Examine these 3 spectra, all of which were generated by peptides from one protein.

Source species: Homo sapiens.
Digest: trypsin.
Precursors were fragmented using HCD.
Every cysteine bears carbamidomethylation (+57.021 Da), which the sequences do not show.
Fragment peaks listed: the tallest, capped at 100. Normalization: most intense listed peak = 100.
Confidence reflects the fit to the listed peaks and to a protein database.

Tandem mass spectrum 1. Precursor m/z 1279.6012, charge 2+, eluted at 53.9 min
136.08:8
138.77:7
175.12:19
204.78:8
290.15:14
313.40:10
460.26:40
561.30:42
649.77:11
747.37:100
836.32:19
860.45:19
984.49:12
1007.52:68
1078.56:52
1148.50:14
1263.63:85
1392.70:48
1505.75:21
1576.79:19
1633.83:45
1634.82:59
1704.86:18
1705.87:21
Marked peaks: y1 +R at 175.12 | y2 +D at 290.15 | y4 +GL at 460.26 | y5 +T at 561.30 | y7 +GE at 747.37 | y8 +L at 860.45 | y9 +F at 1007.52 | y10 +A at 1078.56 | y12 +GQ at 1263.63 | y13 +E at 1392.70 | y14 +L at 1505.75 | y15 +A at 1576.79 | y16 +G at 1633.83 | y17 +A at 1704.86 | b8-H2O at 836.32 | b12-H2O at 1148.50 | immonium Y at 136.08 | y17 isotope at 1705.87
Proposed sequence: YSDAGSSWAGALEGQAFLGETGLDR - 99%

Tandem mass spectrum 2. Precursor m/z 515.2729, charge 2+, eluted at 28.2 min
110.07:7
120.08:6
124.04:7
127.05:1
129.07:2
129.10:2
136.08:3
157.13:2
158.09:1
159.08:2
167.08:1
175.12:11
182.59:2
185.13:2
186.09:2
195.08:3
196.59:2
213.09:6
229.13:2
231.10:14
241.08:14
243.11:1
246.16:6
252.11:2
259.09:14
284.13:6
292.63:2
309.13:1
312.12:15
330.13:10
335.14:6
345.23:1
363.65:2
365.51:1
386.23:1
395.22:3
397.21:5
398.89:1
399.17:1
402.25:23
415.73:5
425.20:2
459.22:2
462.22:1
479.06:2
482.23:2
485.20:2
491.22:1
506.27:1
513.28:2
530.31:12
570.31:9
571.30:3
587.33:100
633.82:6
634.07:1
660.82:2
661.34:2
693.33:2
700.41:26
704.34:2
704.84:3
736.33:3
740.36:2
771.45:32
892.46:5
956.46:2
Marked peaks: y1 +R at 175.12 | y2 +A at 246.16 | y3 +V at 345.23 | y4 +G at 402.25 | y5 +Q at 530.31 | y6 +G at 587.33 | y7 +L at 700.41 | y8 +A at 771.45 | y8²⁺ at 386.23 | b2 +Q(deam)E at 259.09 | b3 +A at 330.13 | y1-NH3 at 158.09 | y2-NH3 at 229.13 | y5-NH3 at 513.28 | y6-NH3 at 570.31 | b2-H2O at 241.08 | b3-H2O at 312.12 | b4-H2O at 425.20 | b5-H2O at 482.23 | a2 at 231.10 | parent-H2O²⁺ at 506.27 | int(AL-CO) at 157.13 | int(AL) at 185.13 | int(GQ) at 186.09 | int(GQG) at 243.11
Proposed sequence: Q(deam)EALGQGVAR - 99%

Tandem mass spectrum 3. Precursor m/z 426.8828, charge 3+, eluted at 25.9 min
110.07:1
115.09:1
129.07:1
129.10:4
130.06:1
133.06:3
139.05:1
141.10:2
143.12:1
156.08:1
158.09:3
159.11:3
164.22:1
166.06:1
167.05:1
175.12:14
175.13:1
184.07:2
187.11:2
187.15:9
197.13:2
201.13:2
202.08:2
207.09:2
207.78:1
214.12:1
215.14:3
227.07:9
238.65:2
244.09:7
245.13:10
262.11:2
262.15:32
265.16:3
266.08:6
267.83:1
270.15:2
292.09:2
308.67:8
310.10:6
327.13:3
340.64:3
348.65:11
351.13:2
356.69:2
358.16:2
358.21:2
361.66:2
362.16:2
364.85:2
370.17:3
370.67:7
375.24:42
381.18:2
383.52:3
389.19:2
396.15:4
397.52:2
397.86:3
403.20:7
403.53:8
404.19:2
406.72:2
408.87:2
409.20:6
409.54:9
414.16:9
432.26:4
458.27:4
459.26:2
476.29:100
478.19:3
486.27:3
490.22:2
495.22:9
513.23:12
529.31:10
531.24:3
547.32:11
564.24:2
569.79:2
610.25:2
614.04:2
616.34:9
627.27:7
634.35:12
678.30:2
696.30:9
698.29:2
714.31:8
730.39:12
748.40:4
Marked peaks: y1 +R at 175.12 | y2 +S at 262.15 | y3 +L at 375.24 | y4 +T at 476.29 | y4²⁺ at 238.65 | y5 +A at 547.32 | y6 +S at 634.35 | y7 +N at 748.40 | b2 +DQ at 244.09 | b5 +TSV at 531.24 | y1-NH3 at 158.09 | y2-NH3 at 245.13 | y3-NH3 at 358.21 | y4-H2O at 458.27 | y4-NH3 at 459.26 | y5-H2O at 529.31 | y5-H2O²⁺ at 265.16 | y6-H2O at 616.34 | y6-H2O²⁺ at 308.67 | y7-H2O at 730.39 | b2-NH3 at 227.07 | b3-H2O at 327.13 | b4-H2O at 414.16 | b5-H2O at 513.23 | b6-H2O at 627.27 | b7-H2O at 714.31 | int(SV-CO) at 159.11 | int(NS-H2O) at 184.07 | int(SV) at 187.11 | int(TL-CO) at 187.15 | int(TL-H2O) at 197.13 | int(LS) at 201.13 | int(NS) at 202.08 | int(VN) at 214.12 | int(TL) at 215.14
Proposed sequence: DQTSVNSATLSR - 99%

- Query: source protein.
  Prickle-like protein 4 (PRICKLE4, Q2TBC4).

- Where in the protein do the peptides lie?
  QEALGQGVAR (64-73), YSDAGSSWAGALEGQAFLGETGLDR (205-229), DQTSVNSATLSR (234-245).

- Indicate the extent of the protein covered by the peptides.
  14% (47 of 344 residues).